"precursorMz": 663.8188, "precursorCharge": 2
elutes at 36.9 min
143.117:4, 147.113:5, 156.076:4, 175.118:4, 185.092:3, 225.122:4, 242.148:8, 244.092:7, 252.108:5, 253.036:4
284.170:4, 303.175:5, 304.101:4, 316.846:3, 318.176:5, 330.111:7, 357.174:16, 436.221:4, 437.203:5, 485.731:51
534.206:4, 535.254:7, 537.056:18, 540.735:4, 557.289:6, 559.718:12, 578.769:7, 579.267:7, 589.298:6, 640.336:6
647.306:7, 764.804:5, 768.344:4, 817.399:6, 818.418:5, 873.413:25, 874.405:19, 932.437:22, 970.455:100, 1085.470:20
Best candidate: IQDPPESQEQR (0.99)
Modified residues: none | Precursor mass error: +1.4 ppm | Bond coverage: 6 of 10 | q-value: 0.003 | Measured neutral mass: 1325.623 Da
Fragment ions: y1 +R 175.118, y2 +Q 303.175, y5 +SQE 647.306, y7 2+ +PE 437.203, y8 +P 970.455, y8 2+ 485.731, y9 +D 1085.470, b2 +IQ 242.148, b3 +D 357.174, b2-NH3 225.122, b4-H2O 436.221, int(QD) 244.092

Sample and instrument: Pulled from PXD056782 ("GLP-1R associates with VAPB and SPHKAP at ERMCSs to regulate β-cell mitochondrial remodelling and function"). organism=Rattus norvegicus. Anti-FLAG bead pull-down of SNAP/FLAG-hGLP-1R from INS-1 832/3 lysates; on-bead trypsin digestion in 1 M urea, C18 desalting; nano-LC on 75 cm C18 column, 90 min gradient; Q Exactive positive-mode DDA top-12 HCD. Sample details: material: beta cell line (insulinoma cells); extract: anti-FLAG co-immunoprecipitate, on-bead tryptic digest. Proteolytic enzyme: trypsin. These are HCD spectra acquired on Q Exactive.